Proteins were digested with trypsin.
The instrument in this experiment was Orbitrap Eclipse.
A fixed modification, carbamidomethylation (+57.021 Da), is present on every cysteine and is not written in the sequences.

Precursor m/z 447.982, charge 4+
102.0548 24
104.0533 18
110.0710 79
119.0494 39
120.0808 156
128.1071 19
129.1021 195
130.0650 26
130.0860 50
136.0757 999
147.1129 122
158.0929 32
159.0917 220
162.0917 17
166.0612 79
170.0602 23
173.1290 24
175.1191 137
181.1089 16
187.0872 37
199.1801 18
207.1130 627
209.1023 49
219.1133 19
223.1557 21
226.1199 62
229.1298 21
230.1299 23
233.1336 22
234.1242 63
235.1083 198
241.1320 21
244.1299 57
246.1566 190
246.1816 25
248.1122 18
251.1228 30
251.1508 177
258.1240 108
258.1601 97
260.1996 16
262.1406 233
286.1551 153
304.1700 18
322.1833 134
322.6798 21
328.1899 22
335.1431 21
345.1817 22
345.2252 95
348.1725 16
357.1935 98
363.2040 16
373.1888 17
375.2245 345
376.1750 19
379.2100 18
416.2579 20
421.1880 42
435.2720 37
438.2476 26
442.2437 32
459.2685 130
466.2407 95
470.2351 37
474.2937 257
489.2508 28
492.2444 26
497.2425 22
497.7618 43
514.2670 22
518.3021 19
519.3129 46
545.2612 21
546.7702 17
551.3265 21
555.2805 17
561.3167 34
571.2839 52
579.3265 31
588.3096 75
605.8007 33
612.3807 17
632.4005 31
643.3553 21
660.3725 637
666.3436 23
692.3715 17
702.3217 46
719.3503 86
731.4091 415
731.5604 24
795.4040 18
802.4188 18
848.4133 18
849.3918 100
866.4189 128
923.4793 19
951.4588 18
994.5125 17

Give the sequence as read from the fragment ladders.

The precursor ion (m/z 447.982, charge 4+) has a neutral mass of 1787.899 Da.

y series (read from the C-terminus; start 19.018, water plus a proton):
y1 175.1191: +156.1013 = R
y2 246.1566: +71.0375 = A
y3 345.2252: +99.0686 = V
y4 459.2685: +114.0433 = N
y5 588.3096: +129.0411 = E
y6 719.3503: +131.0407 = M
y7 866.4189: +147.0686 = F
y8 994.5125: +128.0936 = K
Beyond the last y ion, up to the whole peptide (MH+): 794.39 = a gap, not read here

b ladder as read from the N-terminus, with a proton (1.007) as the base:
b2 251.1508: +250.1435 = a gap that fits H + L/I (order open)
b3 322.1833: +71.0325 = A
b4 379.2100: +57.0267 = G
b5 466.2407: +87.0307 = S
b6 579.3265: +113.0858 = L/I
b8 795.4040: +216.0775 = a gap that fits D + T, or E + S (order open)

So far the sequence reads (250.1435 Da)AGSL(216.0775 Da)KFMENVAR, with masses in place of the unread parts. L stands for leucine or isoleucine, which have the same mass.

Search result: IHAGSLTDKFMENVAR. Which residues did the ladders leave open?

IH weighs 250.143, for the gap of 250.1435.
TD weighs 216.075, for the gap of 216.0775.
Whole peptide: calculated 1787.899 Da, measured 1787.899.

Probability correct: 0.99
Assigned peaks: y1 175.1191 | y2 246.1566 | y3 345.2252 | y4 459.2685 | y5 588.3096 | y6 719.3503 | y7 866.4189 | y8 994.5125 | y8++ 497.7618 | y9++ 555.2805 | y10++ 605.8007 | b2 251.1508 | b3 322.1833 | b4 379.2100 | b5 466.2407 | b6 579.3265 | b8 795.4040 | y1-NH3 158.0929 | y2-NH3 229.1298 | y4-NH3 442.2437 | y5-NH3 571.2839 | y6-NH3 702.3217 | y7-H2O 848.4133 | y7-NH3 849.3918 | y8-NH3++ 489.2508 | y9-NH3++ 546.7702 | b6-H2O 561.3167 | a2 223.1557 | a5 438.2476 | internal TDKF 492.2444 | imm E 102.0548 | imm M 104.0533 | imm H 110.0710 | imm F 120.0808